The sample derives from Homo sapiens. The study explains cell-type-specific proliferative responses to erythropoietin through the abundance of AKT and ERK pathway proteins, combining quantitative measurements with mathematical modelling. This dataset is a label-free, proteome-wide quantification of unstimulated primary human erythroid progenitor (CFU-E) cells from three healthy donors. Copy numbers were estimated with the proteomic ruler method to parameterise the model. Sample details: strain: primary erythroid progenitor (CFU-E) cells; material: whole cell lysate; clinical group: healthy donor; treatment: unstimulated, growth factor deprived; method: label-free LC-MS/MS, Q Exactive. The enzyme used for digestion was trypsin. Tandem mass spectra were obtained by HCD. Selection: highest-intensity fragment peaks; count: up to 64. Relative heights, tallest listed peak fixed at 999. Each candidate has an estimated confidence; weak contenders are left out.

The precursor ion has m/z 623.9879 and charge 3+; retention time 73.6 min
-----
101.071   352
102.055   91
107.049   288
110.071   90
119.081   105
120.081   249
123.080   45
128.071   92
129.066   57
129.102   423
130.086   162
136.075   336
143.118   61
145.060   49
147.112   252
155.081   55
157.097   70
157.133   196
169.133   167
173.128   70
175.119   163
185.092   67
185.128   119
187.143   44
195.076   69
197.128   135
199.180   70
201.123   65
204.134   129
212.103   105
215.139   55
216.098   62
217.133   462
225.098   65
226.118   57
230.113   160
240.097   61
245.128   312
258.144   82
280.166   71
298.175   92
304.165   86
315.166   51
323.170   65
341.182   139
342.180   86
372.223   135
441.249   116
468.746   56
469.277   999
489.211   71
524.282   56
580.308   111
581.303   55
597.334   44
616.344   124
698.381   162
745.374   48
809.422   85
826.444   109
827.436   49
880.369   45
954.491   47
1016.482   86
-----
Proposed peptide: PFPVTTQGSQQTQPPQK isolated at M+1 (prob. 0.90)
Chemical formula: C82H129N23O27 | Protein match: Poly(A) polymerase alpha (PAPOLA, P51003) | Protein positions: 2-18 | Residues the ladder does not order: P1-F2, T5-S9, P15-Q16
Annotation: 147.11 = y(1), 372.22 = y(3), 469.28 = y(4), 597.33 = y(5), 698.38 = y(6), 826.44 = y(7), 954.49 = y(8), 245.13 = b(2), 342.18 = b(3), 441.25 = b(4), 129.10 = y(1)-H2O, 130.09 = y(1)-NH3, 258.14 = y(2)-NH3, 580.31 = y(5)-NH3, 341.18 = y(6)-NH3^2, 468.75 = y(8)-H2O^2, 524.28 = b(5)-H2O, 217.13 = a(2), 145.06 = internal-GS, 169.13 = internal-PV-CO, 173.13 = internal-VT-CO, 197.13 = internal-PV, 201.12 = internal-VT, 212.10 = internal-TQ-H2O, 216.10 = internal-SQ, 226.12 = internal-QP, 230.11 = internal-TQ, 280.17 = internal-PVT-H2O, 298.18 = internal-PVT, 323.17 = internal-QPP, 101.07 = imm(Q), 120.08 = imm(F)